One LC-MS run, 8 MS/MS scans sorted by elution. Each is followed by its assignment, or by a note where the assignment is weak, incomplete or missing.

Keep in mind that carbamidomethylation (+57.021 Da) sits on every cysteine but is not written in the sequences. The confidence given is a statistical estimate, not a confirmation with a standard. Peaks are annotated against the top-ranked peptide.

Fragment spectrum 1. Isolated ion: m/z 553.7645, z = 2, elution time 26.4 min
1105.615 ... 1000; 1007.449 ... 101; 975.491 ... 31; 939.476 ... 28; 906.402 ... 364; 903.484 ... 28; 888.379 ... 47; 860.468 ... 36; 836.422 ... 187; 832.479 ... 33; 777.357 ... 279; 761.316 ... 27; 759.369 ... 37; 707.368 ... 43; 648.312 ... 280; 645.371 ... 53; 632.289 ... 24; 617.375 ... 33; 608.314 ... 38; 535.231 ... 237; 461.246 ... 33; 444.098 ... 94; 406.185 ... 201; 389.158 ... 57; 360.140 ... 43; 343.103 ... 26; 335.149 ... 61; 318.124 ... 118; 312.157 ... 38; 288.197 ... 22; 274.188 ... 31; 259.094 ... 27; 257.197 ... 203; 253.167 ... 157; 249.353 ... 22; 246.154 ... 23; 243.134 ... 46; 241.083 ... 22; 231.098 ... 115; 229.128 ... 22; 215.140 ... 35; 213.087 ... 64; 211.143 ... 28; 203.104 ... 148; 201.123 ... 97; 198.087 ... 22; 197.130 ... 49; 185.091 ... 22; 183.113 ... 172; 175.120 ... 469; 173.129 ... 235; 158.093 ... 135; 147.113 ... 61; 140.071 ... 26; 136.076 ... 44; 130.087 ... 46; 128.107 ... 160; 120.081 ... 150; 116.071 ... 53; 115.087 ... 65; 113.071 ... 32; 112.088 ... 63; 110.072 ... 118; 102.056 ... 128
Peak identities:
- y1+, 175.120
- y7+, 906.402
- y5+, 648.312
- y6+, 777.357
- y4+, 535.231
- a2+, 173.129
- y3+, 406.185
- b2-H2O+, 183.113
- internal TE-CO, 203.104
- y1-NH3+, 158.093
- E immonium, 102.056
- y2-NH3+, 318.124
- internal TE, 231.098
- y8+, 1007.449
- b2+, 201.123
- internal TE-H2O, 213.087
- R-NH3 immonium, 112.088
- y2+, 335.149
- y3-NH3+, 389.158
- y7-H2O+, 888.379
- internal EL, 243.134
- internal TEE, 360.140
- b3-H2O+, 312.157
- internal EL-CO, 215.140
- internal EE, 259.094
- internal EE-H2O, 241.083
Potential peptides:
* VTEELEACR (prob. 99%)
Explained intensity: 54% | Order not fixed by the main ion series: none

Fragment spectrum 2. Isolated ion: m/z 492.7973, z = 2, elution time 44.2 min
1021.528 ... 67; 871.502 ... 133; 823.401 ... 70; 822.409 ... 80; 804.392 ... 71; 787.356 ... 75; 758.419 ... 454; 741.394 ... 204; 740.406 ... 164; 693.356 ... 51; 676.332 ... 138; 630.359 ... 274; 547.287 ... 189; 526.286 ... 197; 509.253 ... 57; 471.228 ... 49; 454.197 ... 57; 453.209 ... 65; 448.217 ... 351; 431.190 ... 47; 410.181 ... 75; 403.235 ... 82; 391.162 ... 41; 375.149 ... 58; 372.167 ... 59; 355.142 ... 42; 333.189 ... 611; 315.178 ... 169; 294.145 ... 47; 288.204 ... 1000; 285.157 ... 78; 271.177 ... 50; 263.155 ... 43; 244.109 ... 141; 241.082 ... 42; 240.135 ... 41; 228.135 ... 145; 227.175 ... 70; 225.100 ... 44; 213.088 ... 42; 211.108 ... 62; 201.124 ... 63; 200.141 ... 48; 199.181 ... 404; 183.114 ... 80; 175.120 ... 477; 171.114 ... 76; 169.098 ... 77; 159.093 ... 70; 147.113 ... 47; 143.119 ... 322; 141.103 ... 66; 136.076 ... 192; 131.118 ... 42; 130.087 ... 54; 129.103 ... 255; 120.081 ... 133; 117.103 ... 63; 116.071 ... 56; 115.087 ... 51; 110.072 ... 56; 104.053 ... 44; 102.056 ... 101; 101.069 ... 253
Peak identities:
- y2+, 288.204
- y1+, 175.120
- y6+, 758.419
- a2+, 199.181
- y5+, 630.359
- y6-NH3+, 741.394
- y6-H2O+, 740.406
- y7+, 871.502
- y3+, 403.235
- b2+, 227.175
- y2-NH3+, 271.177
Potential peptides:
* LLQNLDIR (prob. 99%)
Explained intensity: 38% | Order not fixed by the main ion series: N4-L5
Likely interfering peptide: VQGWMAQEVDGTR [z=3] - b2+ 228.135, b3+ 285.157, y3+ 333.189, y4+ 448.217, y5+ 547.287, y6+ 676.332, y7+ 804.392

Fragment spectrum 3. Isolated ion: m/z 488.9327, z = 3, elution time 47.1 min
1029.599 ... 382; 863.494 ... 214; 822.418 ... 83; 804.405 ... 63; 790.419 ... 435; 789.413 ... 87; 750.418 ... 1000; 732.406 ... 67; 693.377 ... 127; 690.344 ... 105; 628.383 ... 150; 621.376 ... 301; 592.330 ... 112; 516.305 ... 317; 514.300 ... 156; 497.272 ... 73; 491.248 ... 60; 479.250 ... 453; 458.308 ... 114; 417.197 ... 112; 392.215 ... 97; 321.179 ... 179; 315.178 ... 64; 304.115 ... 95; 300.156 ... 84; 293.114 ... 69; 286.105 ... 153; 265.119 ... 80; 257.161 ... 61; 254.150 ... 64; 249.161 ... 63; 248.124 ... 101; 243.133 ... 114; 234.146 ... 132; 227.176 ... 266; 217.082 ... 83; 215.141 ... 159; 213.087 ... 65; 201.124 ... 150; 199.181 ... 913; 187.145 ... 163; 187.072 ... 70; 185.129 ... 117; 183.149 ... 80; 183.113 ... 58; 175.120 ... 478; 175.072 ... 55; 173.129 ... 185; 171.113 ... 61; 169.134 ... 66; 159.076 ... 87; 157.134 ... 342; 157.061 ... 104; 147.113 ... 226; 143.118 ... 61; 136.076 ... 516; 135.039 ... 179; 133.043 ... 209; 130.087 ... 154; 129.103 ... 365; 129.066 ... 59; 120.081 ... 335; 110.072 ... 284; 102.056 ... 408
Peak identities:
- a2+, 199.181
- y5+, 479.250
- E immonium, 102.056
- y1-H2O+, 129.103
- b2+, 227.176
- y1+, 147.113
- y3+, 321.179
- y1-NH3+, 130.087
- internal SSE-H2O, 286.105
- y2+, 234.146
- y7+, 693.377
- internal LSSE, 417.197
- y6+, 592.330
- y4+, 392.215
- internal SSE, 304.115
- y8+, 822.418
- y8-H2O+, 804.405
Potential peptides:
* ILSSEIETLSASSK (prob. 99%)
Explained intensity: 33% | Order not fixed by the main ion series: S3-I6

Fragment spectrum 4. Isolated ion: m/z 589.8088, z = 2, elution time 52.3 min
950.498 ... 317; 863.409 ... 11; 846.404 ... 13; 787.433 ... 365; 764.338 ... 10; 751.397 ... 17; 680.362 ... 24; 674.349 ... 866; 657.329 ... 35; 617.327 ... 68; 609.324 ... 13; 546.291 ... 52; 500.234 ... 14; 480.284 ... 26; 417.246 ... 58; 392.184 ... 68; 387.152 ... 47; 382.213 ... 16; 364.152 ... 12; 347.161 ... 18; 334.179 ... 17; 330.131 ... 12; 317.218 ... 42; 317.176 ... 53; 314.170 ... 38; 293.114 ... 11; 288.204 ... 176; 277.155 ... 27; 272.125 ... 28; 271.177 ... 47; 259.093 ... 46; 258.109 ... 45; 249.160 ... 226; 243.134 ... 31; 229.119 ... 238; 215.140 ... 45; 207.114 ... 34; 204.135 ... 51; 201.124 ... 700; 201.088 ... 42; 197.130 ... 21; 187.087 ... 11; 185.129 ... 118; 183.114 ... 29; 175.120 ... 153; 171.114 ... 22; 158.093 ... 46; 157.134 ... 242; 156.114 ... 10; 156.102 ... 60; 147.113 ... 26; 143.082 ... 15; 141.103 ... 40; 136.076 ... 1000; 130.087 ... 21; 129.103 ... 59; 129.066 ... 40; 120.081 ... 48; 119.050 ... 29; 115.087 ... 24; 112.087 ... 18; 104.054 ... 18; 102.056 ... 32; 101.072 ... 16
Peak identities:
- Y immonium, 136.076
- y6+, 674.349
- a2+, 201.124
- y7+, 787.433
- y8+, 950.498
- b2+, 229.119
- internal IY-CO, 249.160
- y2+, 288.204
- y1+, 175.120
- y5+, 617.327
- b3+, 392.184
- y3+, 417.246
- y4+, 546.291
- internal GAEE, 387.152
- y2-NH3+, 271.177
- y1-NH3+, 158.093
- internal EE, 259.093
- internal GAE, 258.109
- internal EL-CO, 215.140
- internal AE, 201.088
- internal GA, 129.066
- y6-NH3+, 657.329
- E immonium, 102.056
- internal EL, 243.134
- internal IY, 277.155
- internal IG, 171.114
- R-NH3 immonium, 112.087
- internal YIG, 334.179
- internal GA-CO, 101.072
- internal AEE, 330.131
Potential peptides:
* DIYIGAEELR (prob. 99%)
Explained intensity: 80% | Order not fixed by the main ion series: D1-I2

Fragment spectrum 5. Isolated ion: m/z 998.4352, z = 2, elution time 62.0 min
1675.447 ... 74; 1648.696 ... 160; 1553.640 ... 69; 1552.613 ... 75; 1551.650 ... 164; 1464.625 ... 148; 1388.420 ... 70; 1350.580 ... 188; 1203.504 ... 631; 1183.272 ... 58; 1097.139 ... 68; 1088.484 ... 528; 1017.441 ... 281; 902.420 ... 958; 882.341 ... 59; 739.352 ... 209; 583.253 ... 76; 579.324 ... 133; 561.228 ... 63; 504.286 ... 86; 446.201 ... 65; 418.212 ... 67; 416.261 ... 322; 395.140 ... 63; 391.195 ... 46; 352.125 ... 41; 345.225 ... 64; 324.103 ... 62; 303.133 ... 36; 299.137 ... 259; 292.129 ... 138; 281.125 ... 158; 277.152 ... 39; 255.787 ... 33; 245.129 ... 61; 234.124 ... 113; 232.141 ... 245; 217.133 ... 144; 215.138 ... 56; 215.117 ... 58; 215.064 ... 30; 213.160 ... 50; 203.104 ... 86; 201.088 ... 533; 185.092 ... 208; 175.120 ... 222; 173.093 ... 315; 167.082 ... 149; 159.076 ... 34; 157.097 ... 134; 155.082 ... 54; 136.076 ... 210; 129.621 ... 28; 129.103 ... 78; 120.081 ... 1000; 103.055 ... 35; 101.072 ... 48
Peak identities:
- F immonium, 120.081
- y7+, 902.420
- y10+, 1203.504
- b2+, 201.088
- y9+, 1088.484
- y4+, 416.261
- a2+, 173.093
- y8+, 1017.441
- internal PSN, 299.137
- y2+, 232.141
- y1+, 175.120
- Y immonium, 136.076
- y6+, 739.352
- internal PS, 185.092
- y11+, 1350.580
- y13+, 1551.650
- y14+, 1648.696
- internal PSN-H2O, 281.125
- internal PS-H2O, 167.082
- y12+, 1464.625
- internal FP-CO, 217.133
- internal PS-CO, 157.097
- y5+, 579.324
- internal FPSN, 446.201
- y3+, 345.225
- internal CYA, 395.140
- internal PSNFD, 561.228
- internal YC, 324.103
- internal FP, 245.129
- y2-NH3+, 215.117
Potential peptides:
* AEFPSNFDADYCYALGR (prob. 99%)
Explained intensity: 82% | Order not fixed by the main ion series: A1-E2

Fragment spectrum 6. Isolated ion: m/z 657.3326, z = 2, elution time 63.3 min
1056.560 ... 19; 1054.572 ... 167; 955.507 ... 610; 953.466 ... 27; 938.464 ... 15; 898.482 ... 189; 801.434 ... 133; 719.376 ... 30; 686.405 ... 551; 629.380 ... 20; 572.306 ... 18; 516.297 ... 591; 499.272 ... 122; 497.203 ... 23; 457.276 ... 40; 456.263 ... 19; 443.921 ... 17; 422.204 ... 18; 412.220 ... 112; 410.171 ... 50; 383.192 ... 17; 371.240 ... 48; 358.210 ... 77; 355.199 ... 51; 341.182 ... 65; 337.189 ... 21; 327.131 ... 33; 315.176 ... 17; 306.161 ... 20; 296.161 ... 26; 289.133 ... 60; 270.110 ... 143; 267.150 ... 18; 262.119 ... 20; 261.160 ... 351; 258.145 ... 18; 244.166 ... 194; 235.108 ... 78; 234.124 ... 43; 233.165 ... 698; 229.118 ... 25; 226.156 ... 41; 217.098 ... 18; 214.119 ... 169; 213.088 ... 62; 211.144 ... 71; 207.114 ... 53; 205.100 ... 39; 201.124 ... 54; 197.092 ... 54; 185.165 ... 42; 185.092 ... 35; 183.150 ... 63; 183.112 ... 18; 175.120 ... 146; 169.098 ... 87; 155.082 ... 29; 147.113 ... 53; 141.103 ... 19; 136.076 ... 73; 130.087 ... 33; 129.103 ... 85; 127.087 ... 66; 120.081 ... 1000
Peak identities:
- F immonium, 120.081
- y2+, 244.166
- b2+, 214.119
- y1-H2O+, 129.103
- y3+, 358.210
- y3-NH3+, 341.182
- b2-NH3+, 197.092
- y1+, 147.113
- internal FFD, 410.171
- y2-H2O+, 226.156
- y4+, 457.276
- y1-NH3+, 130.087
- y6+, 719.376
- internal SFFD, 497.203
- y5+, 572.306
Potential peptides:
* VNFSFFDVNPK (prob. 99%)
Explained intensity: 27% | Order not fixed by the main ion series: V1-N2, F3-F5

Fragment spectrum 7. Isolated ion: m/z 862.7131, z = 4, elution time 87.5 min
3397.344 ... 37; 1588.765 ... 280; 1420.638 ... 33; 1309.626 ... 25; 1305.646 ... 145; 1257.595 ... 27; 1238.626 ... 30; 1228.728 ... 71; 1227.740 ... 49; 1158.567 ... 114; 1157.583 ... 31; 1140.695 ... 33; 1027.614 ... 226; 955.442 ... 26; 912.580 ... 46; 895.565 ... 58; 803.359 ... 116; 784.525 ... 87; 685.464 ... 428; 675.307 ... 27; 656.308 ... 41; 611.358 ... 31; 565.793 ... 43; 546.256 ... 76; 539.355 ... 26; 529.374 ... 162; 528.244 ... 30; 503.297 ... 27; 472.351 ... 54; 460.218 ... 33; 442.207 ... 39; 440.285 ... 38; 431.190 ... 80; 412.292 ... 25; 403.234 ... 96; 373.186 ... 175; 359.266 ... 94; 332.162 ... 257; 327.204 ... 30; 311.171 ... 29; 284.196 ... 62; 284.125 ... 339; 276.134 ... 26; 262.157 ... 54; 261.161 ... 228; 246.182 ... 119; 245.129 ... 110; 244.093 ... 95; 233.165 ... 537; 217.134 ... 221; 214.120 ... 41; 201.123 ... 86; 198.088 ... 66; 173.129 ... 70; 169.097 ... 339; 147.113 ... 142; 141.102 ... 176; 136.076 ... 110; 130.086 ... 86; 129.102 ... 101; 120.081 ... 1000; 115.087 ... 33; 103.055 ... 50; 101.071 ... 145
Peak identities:
- F immonium, 120.081
- a2+, 233.165
- y7+, 685.464
- internal PA, 169.097
- internal PAD, 284.125
- internal PAY, 332.162
- b2+, 261.161
- y10+, 1027.614
- internal FP-CO, 217.134
- internal PA-CO, 141.102
- internal PFQ, 373.186
- y5+, 529.374
- Q immonium, 101.071
- y1+, 147.113
- y2+, 246.182
- internal FP, 245.129
- Y immonium, 136.076
- y1-H2O+, 129.102
- internal DQ, 244.093
- y3+, 359.266
- y8+, 784.525
- y1-NH3+, 130.086
- internal SL, 201.123
- internal FPAD, 431.190
- internal PAYVD, 546.256
- internal SL-CO, 173.129
- internal GLL, 284.196
- y9-NH3+, 895.565
- y4+, 472.351
- y12+, 1227.740
- y9+, 912.580
- internal GVG, 214.120
- internal PADPFQ, 656.308
- y11+, 1140.695
- internal PFQS, 460.218
- internal PADPF, 528.244
- internal GVGL, 327.204
- internal FQ, 276.134
Potential peptides:
* FLPAYVDEQKAGVFPADPFQSLDQVGVGLLVK (prob. 90%)
Explained intensity: 80% | Order not fixed by the main ion series: F1-L2, P3-Q20, G26-V27

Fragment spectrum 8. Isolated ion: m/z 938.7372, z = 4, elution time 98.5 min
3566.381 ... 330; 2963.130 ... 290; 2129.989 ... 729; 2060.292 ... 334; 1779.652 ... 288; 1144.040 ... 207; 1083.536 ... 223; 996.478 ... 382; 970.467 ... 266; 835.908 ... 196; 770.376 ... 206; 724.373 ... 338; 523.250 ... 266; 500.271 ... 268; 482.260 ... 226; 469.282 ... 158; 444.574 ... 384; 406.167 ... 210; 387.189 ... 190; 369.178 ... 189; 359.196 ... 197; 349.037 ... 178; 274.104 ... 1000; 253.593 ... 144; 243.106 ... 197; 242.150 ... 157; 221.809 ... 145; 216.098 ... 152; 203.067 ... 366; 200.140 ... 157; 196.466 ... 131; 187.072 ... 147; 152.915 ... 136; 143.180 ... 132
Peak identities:
- b3+, 274.104
- b2+, 203.067
- b5+, 500.271
- y10+, 970.467
- b5-H2O+, 482.260
- y11+, 1083.536
- y8+, 770.376
- y17++, 835.908
- b4+, 387.189
- b4-H2O+, 369.178
Potential peptides:
* SDALLEASVIIQNIASQTNLLAM(+15.99)NAAIEAAHAGETGK (prob. 60%)

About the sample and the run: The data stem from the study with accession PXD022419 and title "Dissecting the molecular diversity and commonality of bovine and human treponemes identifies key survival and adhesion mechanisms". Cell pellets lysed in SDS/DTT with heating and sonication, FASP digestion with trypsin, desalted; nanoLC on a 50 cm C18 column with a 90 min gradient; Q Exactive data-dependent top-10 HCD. The sample: material: cell pellet. Proteins were proteolysed with trypsin. Source instrument: Q Exactive.